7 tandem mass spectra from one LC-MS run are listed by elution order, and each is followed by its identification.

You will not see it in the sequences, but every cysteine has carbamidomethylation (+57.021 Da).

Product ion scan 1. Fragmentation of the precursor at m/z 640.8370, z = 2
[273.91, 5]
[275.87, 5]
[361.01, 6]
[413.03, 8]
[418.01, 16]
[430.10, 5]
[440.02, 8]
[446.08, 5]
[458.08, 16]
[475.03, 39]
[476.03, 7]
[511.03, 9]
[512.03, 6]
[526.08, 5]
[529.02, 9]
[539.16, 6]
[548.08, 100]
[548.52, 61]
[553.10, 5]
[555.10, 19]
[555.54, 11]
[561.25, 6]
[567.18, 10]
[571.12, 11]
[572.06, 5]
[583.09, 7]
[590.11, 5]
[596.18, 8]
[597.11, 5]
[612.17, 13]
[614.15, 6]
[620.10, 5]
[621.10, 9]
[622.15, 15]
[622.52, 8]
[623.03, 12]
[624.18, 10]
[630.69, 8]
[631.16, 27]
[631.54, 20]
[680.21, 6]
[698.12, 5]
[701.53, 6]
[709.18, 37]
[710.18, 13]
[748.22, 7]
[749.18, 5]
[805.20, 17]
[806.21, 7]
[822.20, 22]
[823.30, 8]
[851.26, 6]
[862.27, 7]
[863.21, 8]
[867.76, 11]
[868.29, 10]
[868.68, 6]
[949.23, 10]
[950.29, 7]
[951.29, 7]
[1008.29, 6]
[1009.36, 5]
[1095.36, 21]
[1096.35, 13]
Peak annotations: 273.91 -> y2 +VR, 361.01 -> y3 +S, 418.01 -> y4 +G, 475.03 -> y5 +G, 709.18 -> y7 +AY, 822.20 -> y8 +L, 1008.29 -> y10 +GE, 1095.36 -> y11 +S, 548.08 -> y11++, 458.08 -> b5, 571.12 -> b6 +L, 805.20 -> b8 +AY, 862.27 -> b9 +G, 620.10 -> y6-H2O, 621.10 -> y6-NH3, 440.02 -> b5-H2O, 553.10 -> b6-H2O, 430.10 -> a5, 614.15 -> a7, 631.16 -> precursor-H2O++, 572.06 -> b6 isotope, 710.18 -> y7 isotope, 806.21 -> b8 isotope, 823.30 -> y8 isotope, 1096.35 -> y11 isotope
First choice: AISGELAYGGSVR picked at isotope +1 (secure)
Modifications: none
Explained intensity: 52%
Cleavages seen: 8 of 12

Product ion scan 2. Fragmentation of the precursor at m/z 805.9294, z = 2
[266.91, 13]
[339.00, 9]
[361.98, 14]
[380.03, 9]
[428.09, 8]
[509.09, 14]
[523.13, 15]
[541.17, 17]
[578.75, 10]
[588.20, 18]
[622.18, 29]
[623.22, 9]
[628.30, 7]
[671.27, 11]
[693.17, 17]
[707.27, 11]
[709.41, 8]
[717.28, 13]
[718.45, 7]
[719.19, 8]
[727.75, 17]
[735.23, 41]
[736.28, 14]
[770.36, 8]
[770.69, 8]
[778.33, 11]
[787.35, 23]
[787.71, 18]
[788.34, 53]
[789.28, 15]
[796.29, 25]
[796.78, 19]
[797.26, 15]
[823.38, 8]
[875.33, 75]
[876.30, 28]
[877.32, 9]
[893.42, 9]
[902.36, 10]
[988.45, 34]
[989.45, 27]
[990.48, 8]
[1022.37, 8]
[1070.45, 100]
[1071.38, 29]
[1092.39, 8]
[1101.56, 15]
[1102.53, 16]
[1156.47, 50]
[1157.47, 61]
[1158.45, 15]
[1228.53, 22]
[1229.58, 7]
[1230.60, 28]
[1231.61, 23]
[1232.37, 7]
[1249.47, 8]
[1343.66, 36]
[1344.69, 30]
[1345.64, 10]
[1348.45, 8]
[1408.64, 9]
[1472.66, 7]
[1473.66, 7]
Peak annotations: 588.20 -> y5, 875.33 -> y8 +ASE, 988.45 -> y9 +I, 1101.56 -> y10 +L, 1230.60 -> y11 +E, 1343.66 -> y12 +I, 1472.66 -> y13 +E, 266.91 -> b2 +HE, 380.03 -> b3 +I, 509.09 -> b4 +E, 622.18 -> b5 +L, 735.23 -> b6 +I, 893.42 -> b8 +AS, 1022.37 -> b9 +E, 1249.47 -> b11 +NI, 1348.45 -> b12 +V, 787.35 -> y7-NH3, 361.98 -> b3-H2O, 788.34 -> b7-H2O, 709.41 -> b13-H2O++, 707.27 -> a6, 778.33 -> a7, 717.28 -> y6 or b6-H2O, 796.29 -> precursor-H2O++, 623.22 -> b5 isotope, 736.28 -> b6 isotope, 789.28 -> b7-H2O isotope, 876.30 -> y8 isotope, 989.45 -> y9 isotope, 1231.61 -> y11 isotope, 1344.69 -> y12 isotope, 1473.66 -> y13 isotope
First choice: HEIELIASENIVSR picked at isotope +1 (secure)
Modifications: none
Explained intensity: 54%
Cleavages seen: 10 of 13

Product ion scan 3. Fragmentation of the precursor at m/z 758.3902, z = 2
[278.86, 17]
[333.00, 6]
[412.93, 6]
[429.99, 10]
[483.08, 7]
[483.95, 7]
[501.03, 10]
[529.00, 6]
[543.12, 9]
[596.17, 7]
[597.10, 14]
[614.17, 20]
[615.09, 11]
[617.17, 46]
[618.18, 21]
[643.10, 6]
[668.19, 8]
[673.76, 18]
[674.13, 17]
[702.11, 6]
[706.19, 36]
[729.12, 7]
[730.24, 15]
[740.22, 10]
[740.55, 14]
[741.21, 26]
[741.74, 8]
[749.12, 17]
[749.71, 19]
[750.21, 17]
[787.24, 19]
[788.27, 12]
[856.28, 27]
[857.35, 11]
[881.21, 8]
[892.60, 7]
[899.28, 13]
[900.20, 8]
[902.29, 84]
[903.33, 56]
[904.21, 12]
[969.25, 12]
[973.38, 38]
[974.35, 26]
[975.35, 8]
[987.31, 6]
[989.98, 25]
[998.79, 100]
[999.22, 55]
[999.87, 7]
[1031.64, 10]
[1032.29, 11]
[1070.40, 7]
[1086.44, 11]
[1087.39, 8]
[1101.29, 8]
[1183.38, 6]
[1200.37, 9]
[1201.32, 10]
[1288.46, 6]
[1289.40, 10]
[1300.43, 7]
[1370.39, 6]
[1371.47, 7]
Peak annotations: 333.00 -> y3 +ASR, 617.17 -> y6 +GNL, 730.24 -> y7 +I, 787.24 -> y8 +G, 902.29 -> y9 +N[+0.9840], 973.38 -> y10 +A, 1086.44 -> y11 +L, 1201.32 -> y12 +D, 1288.46 -> y13 +S, 429.99 -> b4, 543.12 -> b5 +L, 614.17 -> b6 +A, 729.12 -> b7 +N[+0.9840], 899.28 -> b9 +GI, 1070.40 -> b11 +GN, 412.93 -> b4-NH3, 596.17 -> b6-H2O, 597.10 -> b6-NH3, 881.21 -> b9-H2O, 749.12 -> precursor-H2O++, 618.18 -> y6 isotope, 788.27 -> y8 isotope, 900.20 -> b9 isotope, 903.33 -> y9 isotope, 974.35 -> y10 isotope, 1087.39 -> y11 isotope
First choice: INSDLAN[+0.9840]GIGNLASR (secure)
Modifications: deamidation on N7
Explained intensity: 45%
Cleavages seen: 10 of 14

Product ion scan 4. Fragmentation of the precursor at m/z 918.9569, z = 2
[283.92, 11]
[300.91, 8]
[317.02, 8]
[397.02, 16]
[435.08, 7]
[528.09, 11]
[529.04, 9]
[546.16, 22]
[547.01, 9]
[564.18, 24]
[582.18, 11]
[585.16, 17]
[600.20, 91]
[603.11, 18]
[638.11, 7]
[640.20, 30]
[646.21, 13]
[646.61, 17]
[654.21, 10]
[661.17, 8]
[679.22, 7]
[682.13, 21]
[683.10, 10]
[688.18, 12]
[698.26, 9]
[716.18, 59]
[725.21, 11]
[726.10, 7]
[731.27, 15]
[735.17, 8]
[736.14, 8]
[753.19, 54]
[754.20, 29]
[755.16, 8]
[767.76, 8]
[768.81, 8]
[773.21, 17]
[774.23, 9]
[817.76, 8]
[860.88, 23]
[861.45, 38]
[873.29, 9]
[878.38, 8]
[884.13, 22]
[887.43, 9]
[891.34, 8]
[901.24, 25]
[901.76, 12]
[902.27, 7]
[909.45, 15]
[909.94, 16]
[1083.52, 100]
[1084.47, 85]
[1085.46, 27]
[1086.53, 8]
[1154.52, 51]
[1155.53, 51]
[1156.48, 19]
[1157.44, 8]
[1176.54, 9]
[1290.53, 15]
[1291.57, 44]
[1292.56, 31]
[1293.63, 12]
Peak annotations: 546.16 -> y5, 661.17 -> y6 +D, 887.43 -> y8 +LI, 1083.52 -> y10 +PV, 1154.52 -> y11 +A, 1291.57 -> y12 +H, 767.76 -> y14++ +GW, 817.76 -> y15++ +V, 860.88 -> y16++ +S, 682.13 -> b6, 753.19 -> b7 +A, 1290.53 -> b12, 435.08 -> y8-H2O++, 735.17 -> b7-H2O, 654.21 -> a6, 725.21 -> a7, 528.09 -> y5-H2O or b5-NH3, 646.21 -> y12++ or b12++, 909.45 -> precursor-H2O++, 547.01 -> y5 isotope, 683.10 -> b6 isotope, 754.20 -> b7 isotope, 1084.47 -> y10 isotope, 1292.56 -> y12 isotope
First choice: DSVGWHAPVLIDQEGGR picked at isotope +1 (secure)
Modifications: none
Explained intensity: 46%
Cleavages seen: 9 of 16

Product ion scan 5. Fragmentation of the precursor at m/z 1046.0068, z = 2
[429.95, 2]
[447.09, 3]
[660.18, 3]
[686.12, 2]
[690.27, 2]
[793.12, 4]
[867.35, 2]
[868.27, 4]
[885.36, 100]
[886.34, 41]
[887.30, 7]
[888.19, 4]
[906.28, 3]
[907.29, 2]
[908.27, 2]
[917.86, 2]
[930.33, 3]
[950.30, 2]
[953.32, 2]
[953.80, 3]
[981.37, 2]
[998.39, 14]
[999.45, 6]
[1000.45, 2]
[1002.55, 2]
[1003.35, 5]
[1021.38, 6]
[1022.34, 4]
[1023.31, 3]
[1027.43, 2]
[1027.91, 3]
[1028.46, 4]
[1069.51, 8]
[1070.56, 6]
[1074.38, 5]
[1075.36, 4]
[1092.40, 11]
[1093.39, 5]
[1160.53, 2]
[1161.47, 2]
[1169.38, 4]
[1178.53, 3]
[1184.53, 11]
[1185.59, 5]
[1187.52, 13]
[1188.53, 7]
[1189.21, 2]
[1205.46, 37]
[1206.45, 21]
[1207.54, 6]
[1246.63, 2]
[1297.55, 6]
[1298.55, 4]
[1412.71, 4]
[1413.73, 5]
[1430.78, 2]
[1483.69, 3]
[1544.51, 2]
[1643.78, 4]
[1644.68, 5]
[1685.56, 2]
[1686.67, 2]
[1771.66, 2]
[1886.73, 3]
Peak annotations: 447.09 -> y4, 885.36 -> y8, 998.39 -> y9 +L, 1069.51 -> y10 +A, 1184.53 -> y11 +D, 1297.55 -> y12 +L, 1483.69 -> y14 +AD, 953.32 -> y18++, 793.12 -> b8, 906.28 -> b9 +L, 1021.38 -> b10 +D, 1092.40 -> b11 +A, 1205.46 -> b12 +L, 1544.51 -> b15 +PQN, 1643.78 -> b16 +V, 1771.66 -> b17 +Q, 1886.73 -> b18 +D, 867.35 -> y8-H2O, 868.27 -> y8-NH3, 981.37 -> y9-NH3, 1003.35 -> b10-H2O, 1074.38 -> b11-H2O, 1187.52 -> b12-H2O, 886.34 -> y8 isotope, 907.29 -> b9 isotope, 999.45 -> y9 isotope, 1022.34 -> b10 isotope, 1070.56 -> y10 isotope, 1075.36 -> b11-H2O isotope, 1093.39 -> b11 isotope, 1185.59 -> y11 isotope, 1188.53 -> b12-H2O isotope, 1206.45 -> b12 isotope, 1298.55 -> y12 isotope
First choice: AIGYSDADLDALPQNVQDGK picked at isotope +1 (secure)
Modifications: none
Explained intensity: 80%
Cleavages seen: 11 of 19

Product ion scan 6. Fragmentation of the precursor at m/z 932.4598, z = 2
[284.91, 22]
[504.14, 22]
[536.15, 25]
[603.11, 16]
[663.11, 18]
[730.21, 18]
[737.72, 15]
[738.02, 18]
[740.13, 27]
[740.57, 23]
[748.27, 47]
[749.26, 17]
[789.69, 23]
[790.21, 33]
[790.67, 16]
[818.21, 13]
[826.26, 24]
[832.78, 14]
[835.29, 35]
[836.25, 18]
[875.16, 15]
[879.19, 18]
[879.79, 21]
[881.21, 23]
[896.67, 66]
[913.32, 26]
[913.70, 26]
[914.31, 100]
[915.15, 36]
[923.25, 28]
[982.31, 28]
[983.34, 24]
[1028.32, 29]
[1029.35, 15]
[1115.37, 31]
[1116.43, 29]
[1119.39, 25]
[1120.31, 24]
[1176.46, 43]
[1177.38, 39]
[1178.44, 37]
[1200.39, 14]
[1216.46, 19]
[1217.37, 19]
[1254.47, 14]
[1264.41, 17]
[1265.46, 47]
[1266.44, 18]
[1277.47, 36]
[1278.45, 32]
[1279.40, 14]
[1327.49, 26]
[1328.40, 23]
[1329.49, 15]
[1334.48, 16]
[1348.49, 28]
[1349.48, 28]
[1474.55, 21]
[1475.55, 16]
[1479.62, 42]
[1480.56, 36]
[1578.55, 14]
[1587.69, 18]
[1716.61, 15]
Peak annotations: 536.15 -> y4, 748.27 -> y6 +PD, 835.29 -> y7 +S, 982.31 -> y8 +F, 1119.39 -> y9 +H, 1176.46 -> y10 +G, 1277.47 -> y11 +T, 1348.49 -> y12 +A, 1479.62 -> y13 +M, 740.13 -> y13++, 1578.55 -> y14 +V, 790.21 -> y14++, 284.91 -> b3 +NGL, 881.21 -> b9, 1028.32 -> b10 +F, 1115.37 -> b11 +S, 1327.49 -> b13 +PD, 1474.55 -> b14 +F, 737.72 -> b14++, 1587.69 -> b15 +L, 1716.61 -> b16 +E, 730.21 -> y6-H2O, 818.21 -> y7-NH3, 749.26 -> y6 isotope, 836.25 -> y7 isotope, 1029.35 -> b10 isotope, 1177.38 -> y10 isotope, 1278.45 -> y11 isotope, 1328.40 -> b13 isotope, 1349.48 -> y12 isotope, 1475.55 -> b14 isotope, 1480.56 -> y13 isotope
First choice: NGLVMATGHFSPDFLEK picked at isotope +1 (secure)
Modifications: none
Explained intensity: 51%
Cleavages seen: 13 of 16

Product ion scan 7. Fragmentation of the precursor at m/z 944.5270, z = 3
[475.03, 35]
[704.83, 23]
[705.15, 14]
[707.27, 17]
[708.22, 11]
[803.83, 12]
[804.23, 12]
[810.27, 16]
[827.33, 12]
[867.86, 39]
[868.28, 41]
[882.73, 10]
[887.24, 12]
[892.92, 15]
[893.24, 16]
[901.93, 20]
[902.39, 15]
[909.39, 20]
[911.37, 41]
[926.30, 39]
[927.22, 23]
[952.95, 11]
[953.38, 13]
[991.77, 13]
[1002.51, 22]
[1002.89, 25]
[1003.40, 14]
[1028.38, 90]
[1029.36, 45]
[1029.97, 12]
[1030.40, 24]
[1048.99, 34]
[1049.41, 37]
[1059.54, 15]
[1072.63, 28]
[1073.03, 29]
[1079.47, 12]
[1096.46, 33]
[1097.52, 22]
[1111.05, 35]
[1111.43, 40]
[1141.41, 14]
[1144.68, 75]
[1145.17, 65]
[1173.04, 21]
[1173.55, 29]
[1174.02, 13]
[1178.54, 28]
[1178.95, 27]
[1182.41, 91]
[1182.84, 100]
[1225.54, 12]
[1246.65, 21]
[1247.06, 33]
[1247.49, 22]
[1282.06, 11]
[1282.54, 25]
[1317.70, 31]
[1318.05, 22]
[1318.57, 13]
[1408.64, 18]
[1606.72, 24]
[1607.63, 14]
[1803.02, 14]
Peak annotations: 475.03 -> y4, 1028.38 -> y10, 1141.41 -> y11 +L, 1408.64 -> y14 +PGL, 704.83 -> y14++, 1606.72 -> y16 +PT, 803.83 -> y16++, 868.28 -> y17++ +K, 953.38 -> y19++ +GI, 1002.89 -> y20++ +V, 1059.54 -> y21++ +L, 1173.55 -> y23++ +NN, 1247.06 -> y24++ +F, 1282.54 -> y25++ +A, 1317.70 -> y26++ +A, 911.37 -> y27+++ +P, 827.33 -> b8, 926.30 -> b9 +V, 1096.46 -> b11 +GI, 1803.02 -> b18, 901.93 -> b18++, 1178.54 -> b24++, 810.27 -> b8-NH3, 909.39 -> b9-NH3, 1079.47 -> b11-NH3, 892.92 -> b18-H2O++, 1048.99 -> b21-H2O++, 927.22 -> b9 isotope, 1029.36 -> y10 isotope, 1097.52 -> b11 isotope, 1607.63 -> y16 isotope
First choice: VPAAFNNLVGIKPTPGLLPNTGAIPACK picked at isotope +1 (probable)
Modifications: only the fixed ones
Explained intensity: 47%
Cleavages seen: 14 of 27

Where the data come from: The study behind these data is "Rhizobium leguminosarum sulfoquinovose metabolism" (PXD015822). Organism(s): Rhizobium cf. leguminosarum. The protease here was trypsin. Acquisition details: instrument LTQ Orbitrap Elite, fragmentation CID. Fragment masses are of low resolution, good to about 0.5 m/z.